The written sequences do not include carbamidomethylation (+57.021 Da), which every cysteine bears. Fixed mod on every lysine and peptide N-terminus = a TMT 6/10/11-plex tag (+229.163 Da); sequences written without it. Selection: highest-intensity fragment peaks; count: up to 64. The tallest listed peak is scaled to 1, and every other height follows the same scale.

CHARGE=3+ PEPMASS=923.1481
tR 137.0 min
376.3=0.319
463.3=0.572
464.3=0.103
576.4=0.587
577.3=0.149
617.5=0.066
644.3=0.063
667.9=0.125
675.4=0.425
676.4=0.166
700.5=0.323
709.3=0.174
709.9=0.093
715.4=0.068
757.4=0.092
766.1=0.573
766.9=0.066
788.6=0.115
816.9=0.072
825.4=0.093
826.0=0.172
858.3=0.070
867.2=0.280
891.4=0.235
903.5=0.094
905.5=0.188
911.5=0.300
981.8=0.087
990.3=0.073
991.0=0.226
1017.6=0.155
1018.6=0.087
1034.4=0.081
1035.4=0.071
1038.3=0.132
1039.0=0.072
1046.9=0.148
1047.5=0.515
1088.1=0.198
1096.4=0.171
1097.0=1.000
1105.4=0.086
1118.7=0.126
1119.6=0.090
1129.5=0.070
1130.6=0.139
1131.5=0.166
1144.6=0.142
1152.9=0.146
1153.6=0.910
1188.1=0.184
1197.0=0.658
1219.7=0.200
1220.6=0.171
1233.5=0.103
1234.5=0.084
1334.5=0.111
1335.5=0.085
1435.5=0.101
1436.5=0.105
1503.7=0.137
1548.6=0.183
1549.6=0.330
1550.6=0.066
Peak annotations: 376.3: y1, 463.3: y2, 464.3: y2 isotope, 576.4: y3, 577.3: y3 isotope, 617.5: b9 2+, 667.9: b10 2+, 675.4: y4, 676.4: y4 isotope, 709.3: b11-H2O 2+, 766.1: b12-H2O 2+, 788.6: y5, 825.4: b13 2+, 903.5: y6, 905.5: b6, 990.3: b16 2+, 1017.6: y7, 1018.6: y7 isotope, 1034.4: b7, 1039.0: y17-H2O 2+, 1046.9: b17 2+, 1096.4: b18 2+ or y18 2+, 1105.4: b8, 1118.7: y8, 1119.6: y8 isotope, 1152.9: b19 2+, 1197.0: b20 2+, 1219.7: y9, 1220.6: y9 isotope, 1233.5: b9, 1234.5: b9 isotope, 1334.5: b10, 1335.5: b10 isotope, 1435.5: b11, 1436.5: b11 isotope, 1548.6: b12
Proposed peptides:
  ADCPTMEAQTTLTTNDIVISK	very high
Modifications: only the fixed ones | Chemical formula: C111[13C]8H201N27[15N]2O41S2 | Precursor error: +1.4 ppm | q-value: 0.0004 | From protein: Protein Red (IK, Q13123) | Organism: Homo sapiens | Observed mass: 2766.422 Da | Order not shown by the fragments: A1-M6

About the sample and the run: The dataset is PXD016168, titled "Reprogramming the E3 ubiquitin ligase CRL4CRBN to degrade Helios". The sample was sourced from Homo sapiens. Experimental condition: run type: fraction series; strain: Jurkat; material: cells; health: T-cell acute lymphoblastic leukemia cell line; time: 4 hours; tmt channels: vehicle (DMSO) x3, ALV1 1 µM, ALV2 1 µM; fraction: 2. Proteins were cut into peptides with trypsin. Measured on Orbitrap Fusion Lumos (CID). The fragment scans are low resolution (about ±0.5 m/z).